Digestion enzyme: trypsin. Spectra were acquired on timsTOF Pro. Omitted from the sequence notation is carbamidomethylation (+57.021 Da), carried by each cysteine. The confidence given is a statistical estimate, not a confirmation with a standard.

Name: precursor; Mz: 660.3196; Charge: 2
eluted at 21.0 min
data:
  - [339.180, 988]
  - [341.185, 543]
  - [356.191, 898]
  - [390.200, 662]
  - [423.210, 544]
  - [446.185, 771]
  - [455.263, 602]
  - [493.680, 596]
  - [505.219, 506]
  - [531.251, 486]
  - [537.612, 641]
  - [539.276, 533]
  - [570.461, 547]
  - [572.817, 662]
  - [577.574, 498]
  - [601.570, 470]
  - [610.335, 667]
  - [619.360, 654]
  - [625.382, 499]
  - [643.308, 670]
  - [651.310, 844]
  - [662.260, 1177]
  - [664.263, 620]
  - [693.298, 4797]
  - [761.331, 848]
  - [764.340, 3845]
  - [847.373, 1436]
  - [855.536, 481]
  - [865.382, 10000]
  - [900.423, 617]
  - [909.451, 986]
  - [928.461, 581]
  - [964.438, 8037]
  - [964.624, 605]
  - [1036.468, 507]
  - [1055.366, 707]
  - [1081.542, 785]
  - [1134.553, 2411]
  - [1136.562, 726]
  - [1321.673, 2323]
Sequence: ANGLVTASTDADGK 99%
Backbone bonds with an ion: 8 of 13
Observed mass: 1318.625 Da
Order not fixed by the main ion series: A1-N2, S8-T9, A11-K14
Annotated peaks:
- b4, 356.191
- y4, 390.200
- b5, 455.263
- y5, 505.219
- y11++, 539.276
- parent-H2O++, 651.310
- y7, 693.298
- y8, 764.340
- y9-H2O, 847.373
- y9, 865.382
- y10, 964.438
- y12, 1134.553